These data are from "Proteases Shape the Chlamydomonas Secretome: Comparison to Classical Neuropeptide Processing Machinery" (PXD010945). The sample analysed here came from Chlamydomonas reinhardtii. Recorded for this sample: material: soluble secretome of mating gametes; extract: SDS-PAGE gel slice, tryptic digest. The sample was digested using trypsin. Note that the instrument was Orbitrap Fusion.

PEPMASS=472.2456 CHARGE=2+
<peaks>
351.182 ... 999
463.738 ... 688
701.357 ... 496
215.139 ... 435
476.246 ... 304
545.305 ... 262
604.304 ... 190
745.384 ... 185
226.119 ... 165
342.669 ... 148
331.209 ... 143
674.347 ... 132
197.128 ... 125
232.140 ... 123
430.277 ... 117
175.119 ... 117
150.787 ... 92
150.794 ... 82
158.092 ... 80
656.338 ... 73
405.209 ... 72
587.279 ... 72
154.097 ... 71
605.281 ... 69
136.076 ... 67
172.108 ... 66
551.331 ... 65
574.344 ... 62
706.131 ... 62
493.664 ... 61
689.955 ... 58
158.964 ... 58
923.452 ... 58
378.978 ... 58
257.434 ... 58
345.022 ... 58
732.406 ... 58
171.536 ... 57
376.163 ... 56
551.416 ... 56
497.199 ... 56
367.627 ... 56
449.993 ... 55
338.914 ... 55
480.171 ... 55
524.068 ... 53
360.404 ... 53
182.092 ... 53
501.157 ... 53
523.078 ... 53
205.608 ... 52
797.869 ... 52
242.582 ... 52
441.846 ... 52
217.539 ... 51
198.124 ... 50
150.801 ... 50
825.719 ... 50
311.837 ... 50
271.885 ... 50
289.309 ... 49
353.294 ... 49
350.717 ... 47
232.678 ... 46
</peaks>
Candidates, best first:
1. ELPQATER - 0.98
PTMs: none
Elemental formula: C39H66N12O15
Error: -0.4 ppm
Explained intensity: 42%
Backbone bonds with an ion: 5 of 7
Neutral mass: 942.477 Da
Residues whose order the peaks leave open: E1-L2, T6-E7
Peaks accounted for: 158.092 (y1-NH3); 175.119 (y1); 198.124 (internal PQ-CO); 215.139 (a2); 226.119 (internal PQ); 342.669 (y6-NH3 2+); 351.182 (y6 2+); 405.209 (y3); 476.246 (y4); 587.279 (y5-NH3); 604.304 (y5); 701.357 (y6)